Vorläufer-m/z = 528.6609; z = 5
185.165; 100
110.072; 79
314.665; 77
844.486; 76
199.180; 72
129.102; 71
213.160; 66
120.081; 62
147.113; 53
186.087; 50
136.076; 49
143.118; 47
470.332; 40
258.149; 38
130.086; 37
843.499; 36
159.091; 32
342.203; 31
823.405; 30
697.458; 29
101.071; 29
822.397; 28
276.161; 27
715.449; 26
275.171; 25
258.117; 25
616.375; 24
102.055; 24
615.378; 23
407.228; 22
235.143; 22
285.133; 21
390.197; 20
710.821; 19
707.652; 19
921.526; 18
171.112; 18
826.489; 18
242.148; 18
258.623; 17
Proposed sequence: LLQLHFHWGSPGHQGSEHSLDEK - 60% or none of these - 40%
Fragment assignments:
101.071: Q immonium
102.055: E immonium
110.072: H immonium
120.081: F immonium
129.102: y1-H2O
130.086: y1-NH3
147.113: y1
159.091: W immonium
199.180: a2
258.149: y2-H2O
276.161: y2
710.821: y13++

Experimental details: Sample origin: Mus musculus. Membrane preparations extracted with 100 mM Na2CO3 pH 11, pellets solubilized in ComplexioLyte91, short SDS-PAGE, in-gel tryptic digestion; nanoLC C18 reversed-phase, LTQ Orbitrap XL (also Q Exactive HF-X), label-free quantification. Experimental condition: genotype: wild type; material: kidney; extract: integral membrane fraction (carbonate-extracted); time: adult. Cleavage enzyme: trypsin.